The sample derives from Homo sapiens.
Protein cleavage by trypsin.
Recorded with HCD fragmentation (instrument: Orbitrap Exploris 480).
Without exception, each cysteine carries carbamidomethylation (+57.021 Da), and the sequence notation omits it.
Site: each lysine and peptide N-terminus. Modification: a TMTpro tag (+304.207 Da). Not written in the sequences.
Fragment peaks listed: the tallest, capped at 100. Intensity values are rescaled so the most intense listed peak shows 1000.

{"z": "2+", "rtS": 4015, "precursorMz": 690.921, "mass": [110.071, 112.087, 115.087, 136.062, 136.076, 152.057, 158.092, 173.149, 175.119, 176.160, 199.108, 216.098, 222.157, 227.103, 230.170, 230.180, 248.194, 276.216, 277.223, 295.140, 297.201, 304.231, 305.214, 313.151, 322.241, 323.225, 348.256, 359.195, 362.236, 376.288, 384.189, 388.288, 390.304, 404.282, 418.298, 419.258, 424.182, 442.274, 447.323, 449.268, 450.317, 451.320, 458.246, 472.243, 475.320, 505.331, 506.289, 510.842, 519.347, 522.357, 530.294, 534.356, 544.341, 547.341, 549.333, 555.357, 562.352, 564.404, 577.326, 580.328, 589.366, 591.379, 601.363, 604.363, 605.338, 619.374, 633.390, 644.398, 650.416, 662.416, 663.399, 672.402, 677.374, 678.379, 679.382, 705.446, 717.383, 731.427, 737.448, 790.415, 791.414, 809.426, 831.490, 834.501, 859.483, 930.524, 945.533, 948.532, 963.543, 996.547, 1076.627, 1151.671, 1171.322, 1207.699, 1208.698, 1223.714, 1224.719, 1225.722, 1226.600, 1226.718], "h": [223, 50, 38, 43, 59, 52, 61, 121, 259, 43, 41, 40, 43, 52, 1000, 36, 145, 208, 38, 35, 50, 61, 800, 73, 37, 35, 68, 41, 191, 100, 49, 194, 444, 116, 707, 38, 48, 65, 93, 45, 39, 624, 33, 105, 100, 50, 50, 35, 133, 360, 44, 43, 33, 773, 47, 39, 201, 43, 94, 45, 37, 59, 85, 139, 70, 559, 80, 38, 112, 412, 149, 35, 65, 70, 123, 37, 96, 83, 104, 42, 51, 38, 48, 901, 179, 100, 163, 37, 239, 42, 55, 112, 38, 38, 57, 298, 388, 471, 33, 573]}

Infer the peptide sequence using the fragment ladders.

The uncharged mass of the precursor at m/z 690.921 (2+) is 1379.827 Da.

Stepping through the y ions from the C-terminus, beginning from water plus a proton (19.018):
y1 451.320: +432.302 = K(+304.21)
y2 522.357: +71.037 = A
y3 650.416: +128.059 = Q
y4 737.448: +87.032 = S
y5 834.501: +97.053 = P
y6 963.543: +129.042 = E
Whole peptide (MH+) minus the last y ion: 417.29 = L/I with the terminal +304.21

b series, N-terminal end first, starting from the mass of a proton (1.007):
b1 418.298: +417.291 = L/I with the terminal +304.21
b2 547.341: +129.043 = E
b3 644.398: +97.057 = P
b4 731.427: +87.029 = S
b5 859.483: +128.056 = Q
b6 930.524: +71.041 = A
Final b -> MH+ less water: 432.30 = K(+304.21)

matched_peptide = IEPSQAK; calculated_mass = 1379.827 Da. These steps cannot tell L from I.

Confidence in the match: 99%
What each peak is: 295.14: int. PSQ-H2O, 305.21: intact tag, 313.15: int. PSQ, 384.19: int. PSQA, 390.30: a1, 418.30: b1, 451.32: y1, 505.33: y2-NH3, 519.35: a2, 522.36: y2, 547.34: b2, 633.39: y3-NH3, 644.40: b3, 650.42: y3, 731.43: b4, 737.45: y4, 831.49: a5, 834.50: y5, 859.48: b5, 930.52: b6, 945.53: y6-H2O, 963.54: y6